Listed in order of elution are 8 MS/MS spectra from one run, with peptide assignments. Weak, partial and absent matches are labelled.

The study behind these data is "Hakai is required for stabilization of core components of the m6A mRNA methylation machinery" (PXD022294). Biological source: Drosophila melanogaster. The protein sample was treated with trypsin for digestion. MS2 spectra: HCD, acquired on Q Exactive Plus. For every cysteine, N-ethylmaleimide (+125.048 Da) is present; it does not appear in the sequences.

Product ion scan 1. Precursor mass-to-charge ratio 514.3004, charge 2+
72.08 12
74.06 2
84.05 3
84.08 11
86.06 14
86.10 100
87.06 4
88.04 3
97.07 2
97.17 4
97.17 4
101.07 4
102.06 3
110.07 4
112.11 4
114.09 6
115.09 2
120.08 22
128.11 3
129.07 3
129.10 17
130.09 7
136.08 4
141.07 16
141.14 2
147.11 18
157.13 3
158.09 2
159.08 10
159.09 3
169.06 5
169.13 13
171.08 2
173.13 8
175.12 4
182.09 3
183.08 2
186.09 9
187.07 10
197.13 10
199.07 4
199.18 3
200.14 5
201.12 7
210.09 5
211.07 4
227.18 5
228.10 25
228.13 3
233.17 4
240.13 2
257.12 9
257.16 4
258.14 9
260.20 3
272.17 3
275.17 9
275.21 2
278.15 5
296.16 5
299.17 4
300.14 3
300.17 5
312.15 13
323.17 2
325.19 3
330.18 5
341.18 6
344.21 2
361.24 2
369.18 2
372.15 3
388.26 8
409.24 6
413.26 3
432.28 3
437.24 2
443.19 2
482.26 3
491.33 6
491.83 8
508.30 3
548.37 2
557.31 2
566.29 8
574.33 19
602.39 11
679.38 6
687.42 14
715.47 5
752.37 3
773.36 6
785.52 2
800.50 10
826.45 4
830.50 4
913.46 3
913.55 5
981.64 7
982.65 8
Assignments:
147.11,y_1
275.17,y_2
388.26,y_3
574.33,y_4
687.42,y_5
344.21,y_5 2+
800.50,y_6
228.10,b_2
341.18,b_3
129.10,y_1-H2O
130.09,y_1-NH3
257.16,y_2-H2O
258.14,y_2-NH3
557.31,y_4-NH3
210.09,b_2-H2O
211.07,b_2-NH3
323.17,b_3-H2O
437.24,b_4-NH3
86.06,a_1
413.26,internal LLW
84.05,Imm-Q-NH3
84.08,Imm-K-NH3
86.10,Imm-L/I
87.06,Imm-N
101.07,Imm-Q
159.09,Imm-W
Leading candidate: (ac)-ANLLWLQK [likely, 75%]

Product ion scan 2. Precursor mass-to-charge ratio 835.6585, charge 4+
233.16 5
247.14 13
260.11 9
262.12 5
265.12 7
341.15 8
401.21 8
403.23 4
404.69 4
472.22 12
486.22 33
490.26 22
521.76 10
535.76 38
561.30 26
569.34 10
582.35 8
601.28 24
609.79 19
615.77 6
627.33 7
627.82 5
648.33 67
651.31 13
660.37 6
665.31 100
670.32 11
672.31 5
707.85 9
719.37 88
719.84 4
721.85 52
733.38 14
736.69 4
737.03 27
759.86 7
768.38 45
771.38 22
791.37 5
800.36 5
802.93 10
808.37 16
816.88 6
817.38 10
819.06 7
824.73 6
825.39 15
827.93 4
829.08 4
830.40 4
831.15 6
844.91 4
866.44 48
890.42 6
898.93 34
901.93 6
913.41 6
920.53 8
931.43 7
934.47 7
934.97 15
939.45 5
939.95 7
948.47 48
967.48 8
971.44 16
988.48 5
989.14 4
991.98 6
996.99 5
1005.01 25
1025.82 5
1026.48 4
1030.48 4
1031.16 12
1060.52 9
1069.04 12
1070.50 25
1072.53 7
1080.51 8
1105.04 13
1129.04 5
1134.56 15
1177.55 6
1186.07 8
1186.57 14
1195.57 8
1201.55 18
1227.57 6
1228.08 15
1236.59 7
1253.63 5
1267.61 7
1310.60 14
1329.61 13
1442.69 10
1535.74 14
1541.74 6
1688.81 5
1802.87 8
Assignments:
403.23,y_3
490.26,y_4
561.30,y_5
648.33,y_6
719.37,y_7
866.44,y_8
967.48,y_9
1195.57,y_11
1310.60,y_12
719.84,y_13 2+
1535.74,y_14
768.38,y_14 2+
825.39,y_15 2+
898.93,y_16 2+
948.47,y_17 2+
1005.01,y_18 2+
1069.04,y_19 2+
1134.56,y_20 2+
1031.16,y_27 3+
247.14,b_2
808.37,b_7
404.69,b_7 2+
971.44,b_8
486.22,b_8 2+
1070.50,b_9
535.76,b_9 2+
1201.55,b_10
601.28,b_10 2+
1329.61,b_11
665.31,b_11 2+
1442.69,b_12
721.85,b_12 2+
771.38,b_13 2+
1688.81,b_14
844.91,b_14 2+
1802.87,b_15
901.93,b_15 2+
1129.04,b_19 2+
1186.07,b_20 2+
1236.59,b_21 2+
824.73,b_21 3+
1177.55,y_11-H2O
759.86,y_14-NH3 2+
816.88,y_15-NH3 2+
890.42,y_16-NH3 2+
939.45,y_17-H2O 2+
939.95,y_17-NH3 2+
1060.52,y_19-NH3 2+
1227.57,b_21-H2O 2+
1228.08,b_21-NH3 2+
260.11,internal MQ
262.12,internal FN
670.32,internal PKDNNT
817.38,y_15-NH3 2+ isotope
1186.57,b_20 2+ isotope
Leading candidate: VFEGHTHYVMQIVFNPKDNNTFASASLDR at M+2 [confident, 99%]

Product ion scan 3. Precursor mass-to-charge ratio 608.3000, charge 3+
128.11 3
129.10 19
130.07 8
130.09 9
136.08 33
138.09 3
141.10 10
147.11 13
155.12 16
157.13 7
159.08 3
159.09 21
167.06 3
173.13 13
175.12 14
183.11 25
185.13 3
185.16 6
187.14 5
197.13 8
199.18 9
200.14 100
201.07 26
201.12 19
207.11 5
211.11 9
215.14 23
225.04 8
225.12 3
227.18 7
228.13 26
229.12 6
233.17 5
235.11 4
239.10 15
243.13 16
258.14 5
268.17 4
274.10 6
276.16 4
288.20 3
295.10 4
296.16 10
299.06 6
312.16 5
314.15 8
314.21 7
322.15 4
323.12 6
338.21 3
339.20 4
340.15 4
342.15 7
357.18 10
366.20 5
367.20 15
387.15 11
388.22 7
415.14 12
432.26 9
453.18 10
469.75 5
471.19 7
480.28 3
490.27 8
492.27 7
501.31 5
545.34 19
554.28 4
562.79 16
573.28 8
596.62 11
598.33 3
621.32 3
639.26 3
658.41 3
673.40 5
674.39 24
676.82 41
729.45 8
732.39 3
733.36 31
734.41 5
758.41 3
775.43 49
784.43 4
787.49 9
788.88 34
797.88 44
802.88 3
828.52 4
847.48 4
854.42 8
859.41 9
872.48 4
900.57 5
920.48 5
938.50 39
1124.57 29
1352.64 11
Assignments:
147.11,y_1
276.16,y_2
432.26,y_3
545.34,y_4
674.39,y_5
775.43,y_6
388.22,y_6 2+
938.50,y_7
469.75,y_7 2+
1124.57,y_8
562.79,y_8 2+
1352.64,y_9
676.82,y_9 2+
733.36,y_10 2+
797.88,y_11 2+
854.42,y_12 2+
228.13,b_2
357.18,b_3
129.10,y_1-H2O
130.09,y_1-NH3
258.14,y_2-H2O
758.41,y_6-NH3
920.48,y_7-H2O
554.28,y_8-NH3 2+
788.88,y_11-H2O 2+
211.11,b_2-NH3
340.15,b_3-NH3
200.14,a_2
215.14,internal LE-CO
225.12,internal LE-H2O
243.13,internal LE
314.15,internal LC-CO
342.15,internal LC
387.15,internal CW-CO
415.14,internal CW
453.18,internal ELC-H2O
471.19,internal ELC
136.08,Imm-Y
159.09,Imm-W
Leading candidate: NLELCWYTELREK at M+1 [confident, 99%]

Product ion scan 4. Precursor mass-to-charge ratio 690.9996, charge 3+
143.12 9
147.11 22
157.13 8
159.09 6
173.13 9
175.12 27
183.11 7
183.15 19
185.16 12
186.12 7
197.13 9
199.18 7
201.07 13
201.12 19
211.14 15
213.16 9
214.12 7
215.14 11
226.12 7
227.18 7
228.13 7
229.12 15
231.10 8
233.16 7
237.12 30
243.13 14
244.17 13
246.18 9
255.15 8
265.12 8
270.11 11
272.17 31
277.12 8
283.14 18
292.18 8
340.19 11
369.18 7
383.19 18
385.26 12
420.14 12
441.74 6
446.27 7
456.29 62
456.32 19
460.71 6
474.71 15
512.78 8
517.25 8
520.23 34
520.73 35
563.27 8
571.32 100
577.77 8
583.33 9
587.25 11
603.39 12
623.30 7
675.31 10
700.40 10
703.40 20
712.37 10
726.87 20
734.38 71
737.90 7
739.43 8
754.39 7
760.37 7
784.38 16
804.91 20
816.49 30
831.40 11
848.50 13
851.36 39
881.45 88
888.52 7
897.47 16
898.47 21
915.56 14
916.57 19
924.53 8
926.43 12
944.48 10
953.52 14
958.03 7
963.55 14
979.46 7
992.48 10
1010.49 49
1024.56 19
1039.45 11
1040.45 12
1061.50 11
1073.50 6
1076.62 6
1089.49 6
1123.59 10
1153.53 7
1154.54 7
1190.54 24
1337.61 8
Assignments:
175.12,y_1
446.27,y_4
583.33,y_5
712.37,y_6
441.74,y_8 2+
953.52,y_9
1024.56,y_10
512.78,y_10 2+
726.87,y_13 2+
804.91,y_15 2+
979.46,y_18 2+
229.12,b_2
201.12,a_2
Leading candidate: LDSM(ox)GVCSIAAGLEHTVAR [probable, 90%]
Likely co-fragmented peptide: TYKTECPLEFYDALPR, charge 3, m/z 691.00; its peaks: b_2 265.12, y_2 272.17, y_3 385.26, y_4 456.29, y_5 571.32, b_5 623.30, y_6 734.38, b_6 851.36, y_7 881.45, y_8 1010.49, b_8 1061.50, b_9 1190.54, b_10 1337.61

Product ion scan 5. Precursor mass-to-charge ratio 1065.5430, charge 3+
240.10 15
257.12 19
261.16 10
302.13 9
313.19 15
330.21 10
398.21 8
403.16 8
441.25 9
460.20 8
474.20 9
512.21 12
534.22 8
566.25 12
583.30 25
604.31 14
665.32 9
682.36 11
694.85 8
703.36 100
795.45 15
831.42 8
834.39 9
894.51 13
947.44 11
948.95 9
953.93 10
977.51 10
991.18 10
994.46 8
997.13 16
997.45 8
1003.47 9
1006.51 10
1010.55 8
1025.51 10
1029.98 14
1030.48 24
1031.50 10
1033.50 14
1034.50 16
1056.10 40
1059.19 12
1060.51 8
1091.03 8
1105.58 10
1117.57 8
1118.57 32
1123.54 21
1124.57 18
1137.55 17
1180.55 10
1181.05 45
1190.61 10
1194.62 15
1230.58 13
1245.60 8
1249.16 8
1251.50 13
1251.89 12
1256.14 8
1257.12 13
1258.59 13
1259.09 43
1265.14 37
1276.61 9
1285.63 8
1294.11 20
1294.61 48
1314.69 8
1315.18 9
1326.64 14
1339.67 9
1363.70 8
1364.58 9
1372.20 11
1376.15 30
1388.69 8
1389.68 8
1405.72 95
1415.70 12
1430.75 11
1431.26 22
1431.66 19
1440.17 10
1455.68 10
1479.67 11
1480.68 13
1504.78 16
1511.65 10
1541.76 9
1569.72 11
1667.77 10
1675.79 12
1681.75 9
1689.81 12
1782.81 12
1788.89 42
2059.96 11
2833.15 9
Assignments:
261.16,y_2
398.21,y_3
583.30,y_5
682.36,y_6
795.45,y_7
894.51,y_8
1194.62,y_11
1405.72,y_13
703.36,y_13 2+
1504.78,y_14
1006.51,y_18 2+
1105.58,y_20 2+
1265.14,y_23 2+
1314.69,y_24 2+
1372.20,y_25 2+
1415.70,y_26 2+
566.25,b_5
665.32,b_6
1689.81,b_15
1788.89,b_16
1388.69,y_13-NH3
694.85,y_13-NH3 2+
1256.14,y_23-H2O 2+
1363.70,y_25-NH3 2+
1389.68,b_26-H2O 2+
1059.19,prec-H2O 3+
302.13,internal SDV
512.21,internal PNGQD
Leading candidate: ISYSDVFGDVVQHELVPNGQDVLVGQHNK at M+1 [probable, 90%]

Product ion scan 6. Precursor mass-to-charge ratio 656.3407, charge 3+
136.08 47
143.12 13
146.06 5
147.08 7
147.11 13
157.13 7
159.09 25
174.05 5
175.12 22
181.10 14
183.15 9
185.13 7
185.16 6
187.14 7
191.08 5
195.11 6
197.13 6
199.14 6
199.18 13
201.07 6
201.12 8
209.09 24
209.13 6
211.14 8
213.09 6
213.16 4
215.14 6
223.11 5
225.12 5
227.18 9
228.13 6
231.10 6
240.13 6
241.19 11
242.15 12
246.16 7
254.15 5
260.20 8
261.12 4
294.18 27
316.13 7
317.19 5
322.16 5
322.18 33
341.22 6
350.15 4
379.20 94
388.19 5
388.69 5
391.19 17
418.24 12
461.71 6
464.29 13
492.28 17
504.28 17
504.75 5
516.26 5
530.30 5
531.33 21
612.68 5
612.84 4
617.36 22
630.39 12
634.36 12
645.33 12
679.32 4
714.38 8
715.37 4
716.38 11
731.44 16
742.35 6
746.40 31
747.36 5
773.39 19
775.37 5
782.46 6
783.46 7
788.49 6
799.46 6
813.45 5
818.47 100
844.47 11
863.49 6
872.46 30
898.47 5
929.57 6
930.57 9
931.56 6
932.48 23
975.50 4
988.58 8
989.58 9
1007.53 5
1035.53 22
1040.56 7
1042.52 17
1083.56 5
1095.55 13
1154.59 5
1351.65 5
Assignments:
175.12,y_1
391.19,y_3
504.28,y_4
617.36,y_5
746.40,y_6
932.48,y_7
1095.55,y_8
716.38,b_6
773.39,b_7
872.46,b_8
1035.53,b_9
844.47,a_8
1007.53,a_9
136.08,Imm-Y
159.09,Imm-W
Leading candidate: RLSFPN(deam)GVYWELLSER [probable, 90%]

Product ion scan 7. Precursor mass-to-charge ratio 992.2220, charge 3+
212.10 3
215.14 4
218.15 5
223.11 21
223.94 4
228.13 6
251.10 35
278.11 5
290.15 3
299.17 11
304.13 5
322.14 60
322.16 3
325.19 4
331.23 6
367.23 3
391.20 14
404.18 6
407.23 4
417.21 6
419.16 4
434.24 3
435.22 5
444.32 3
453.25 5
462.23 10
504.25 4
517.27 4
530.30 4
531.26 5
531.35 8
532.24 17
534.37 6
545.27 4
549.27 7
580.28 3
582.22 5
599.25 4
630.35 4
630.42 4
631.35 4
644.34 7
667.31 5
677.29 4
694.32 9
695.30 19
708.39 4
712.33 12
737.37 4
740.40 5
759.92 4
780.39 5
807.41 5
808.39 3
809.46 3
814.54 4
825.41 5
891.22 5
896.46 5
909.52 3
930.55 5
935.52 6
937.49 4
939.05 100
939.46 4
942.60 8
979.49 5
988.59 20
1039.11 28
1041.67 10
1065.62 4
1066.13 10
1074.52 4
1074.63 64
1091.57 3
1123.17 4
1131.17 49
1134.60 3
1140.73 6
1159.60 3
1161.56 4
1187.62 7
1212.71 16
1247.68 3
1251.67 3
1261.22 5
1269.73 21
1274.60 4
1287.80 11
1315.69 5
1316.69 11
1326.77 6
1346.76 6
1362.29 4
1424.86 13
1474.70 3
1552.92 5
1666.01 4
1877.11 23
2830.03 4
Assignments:
218.15,y_2
331.23,y_3
444.32,y_4
531.35,y_5
630.42,y_6
814.54,y_8
942.60,y_9
1041.67,y_10
1140.73,y_11
1287.80,y_12
1424.86,y_13
1552.92,y_14
1666.01,y_15
1877.11,y_17
939.05,y_17 2+
988.59,y_18 2+
1039.11,y_19 2+
1074.63,y_20 2+
1131.17,y_21 2+
1212.71,y_22 2+
1269.73,y_23 2+
251.10,b_2
322.14,b_3
435.22,b_4
549.27,b_5
712.33,b_6
825.41,b_7
896.46,b_8
930.55,y_17-NH3 2+
1065.62,y_20-H2O 2+
1261.22,y_23-NH3 2+
304.13,b_3-H2O
417.21,b_4-H2O
531.26,b_5-H2O
532.24,b_5-NH3
694.32,b_6-H2O
695.30,b_6-NH3
807.41,b_7-H2O
808.39,b_7-NH3
979.49,b_9-H2O
223.11,a_2
407.23,a_4
212.10,internal PN
228.13,internal LN
278.11,internal NY
299.17,internal ALN
325.19,internal PNL
391.20,internal LNY
453.25,internal PNLQ
462.23,internal YALN
737.37,internal PNLQHF
1066.13,y_20-H2O 2+ isotope
Leading candidate: SYALNYLATVPNLQHFVVQALVSLLAK at M+2 [probable, 90%]

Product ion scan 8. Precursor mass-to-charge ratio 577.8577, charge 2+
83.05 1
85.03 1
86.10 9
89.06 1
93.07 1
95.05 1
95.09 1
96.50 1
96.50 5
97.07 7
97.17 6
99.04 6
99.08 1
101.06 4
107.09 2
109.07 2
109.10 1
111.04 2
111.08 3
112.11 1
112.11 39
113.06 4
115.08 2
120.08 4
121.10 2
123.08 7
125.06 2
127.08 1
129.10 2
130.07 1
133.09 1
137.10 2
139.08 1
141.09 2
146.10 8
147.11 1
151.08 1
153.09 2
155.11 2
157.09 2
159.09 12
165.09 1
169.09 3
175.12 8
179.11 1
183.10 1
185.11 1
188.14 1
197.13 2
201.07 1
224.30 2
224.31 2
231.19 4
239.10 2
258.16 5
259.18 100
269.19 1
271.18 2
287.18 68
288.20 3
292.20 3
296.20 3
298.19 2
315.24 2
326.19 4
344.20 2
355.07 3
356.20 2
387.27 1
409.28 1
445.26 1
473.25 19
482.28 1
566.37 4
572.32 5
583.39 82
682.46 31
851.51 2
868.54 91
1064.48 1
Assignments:
175.12,y_1
288.20,y_2
387.27,y_3
583.39,y_5
292.20,y_5 2+
682.46,y_6
868.54,y_7
287.18,b_2
473.25,b_3
572.32,b_4
271.18,y_2-NH3
566.37,y_5-NH3
851.51,y_7-NH3
146.10,a_1
259.18,a_2
445.26,a_3
197.13,internal VP
296.20,internal VPV
409.28,internal PVVL
482.28,internal WVPV
86.10,Imm-L/I
120.08,Imm-F
159.09,Imm-W
Leading candidate: (+26)-FLWVPVVLR [likely, 75%]